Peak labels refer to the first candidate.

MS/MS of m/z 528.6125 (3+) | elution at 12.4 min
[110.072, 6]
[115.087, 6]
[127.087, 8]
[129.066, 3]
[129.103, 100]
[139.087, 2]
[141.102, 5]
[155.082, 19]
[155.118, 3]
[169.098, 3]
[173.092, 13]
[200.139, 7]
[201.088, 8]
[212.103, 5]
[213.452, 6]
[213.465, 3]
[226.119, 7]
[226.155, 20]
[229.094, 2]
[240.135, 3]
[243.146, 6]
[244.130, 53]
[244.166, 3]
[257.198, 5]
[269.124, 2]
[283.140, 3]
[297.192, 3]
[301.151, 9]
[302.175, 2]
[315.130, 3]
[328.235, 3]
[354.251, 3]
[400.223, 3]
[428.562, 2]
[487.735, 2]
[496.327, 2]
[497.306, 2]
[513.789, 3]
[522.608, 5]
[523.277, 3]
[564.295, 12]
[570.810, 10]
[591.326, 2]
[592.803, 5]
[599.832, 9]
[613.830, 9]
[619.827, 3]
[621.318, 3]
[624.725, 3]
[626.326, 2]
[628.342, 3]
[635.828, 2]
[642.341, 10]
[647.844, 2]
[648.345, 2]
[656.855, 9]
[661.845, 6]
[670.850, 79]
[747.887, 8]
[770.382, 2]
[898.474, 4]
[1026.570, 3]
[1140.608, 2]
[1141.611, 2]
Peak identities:
- 244.130: y3 +PGA
- 301.151: y4 +G
- 201.088: b2 +AE
- 315.130: b3 +N
- 564.295: b12 2+
- 613.830: b13 2+ +V
- 642.341: b14 2+ +G
- 670.850: b15 2+ +G
- 747.887: b17 2+ +PG
- 129.066: y2-H2O
- 226.119: y3-H2O
- 283.140: y4-H2O
- 661.845: b15-H2O 2+
- 173.092: a2
- 522.608: prec-H2O 3+
- 127.087: internal GP-CO
- 155.082: internal GP
- 212.103: internal GGP
- 229.094: internal GGGG
- 243.146: internal NK
- 257.198: internal KK
- 269.124: internal GGPG
Potential peptides: {"AENKKKEAGGGGVGGPGA": 0.90}
Modified residues: none | Calculated monoisotopic mass: 1582.8063 Da | Error: +5.9 ppm | Share of listed intensity explained: 51% | Bond coverage: 7 of 17 | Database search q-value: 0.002 | Source protein: SERPINE1 mRNA-binding protein 1 (SERBP1, Q8NC51) | Measured neutral mass: 1582.816 Da | Order not fixed by the main ion series: A1-E2, K4-G12, P16-G17

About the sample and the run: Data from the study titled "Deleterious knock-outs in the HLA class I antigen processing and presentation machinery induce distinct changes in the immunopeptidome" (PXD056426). The biological source of the sample is Homo sapiens. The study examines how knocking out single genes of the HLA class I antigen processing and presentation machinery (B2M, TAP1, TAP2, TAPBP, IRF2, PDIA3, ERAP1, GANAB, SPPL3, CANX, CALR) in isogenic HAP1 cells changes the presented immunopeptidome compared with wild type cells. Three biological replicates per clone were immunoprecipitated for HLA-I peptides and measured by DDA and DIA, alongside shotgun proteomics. Recorded for this sample: strain: HAP1; material: cultured cells; extract: HLA class I immunopeptides (W6/32 immunoprecipitation). The peptides were not produced by a protease digestion step. These are HCD spectra acquired on Q Exactive HF.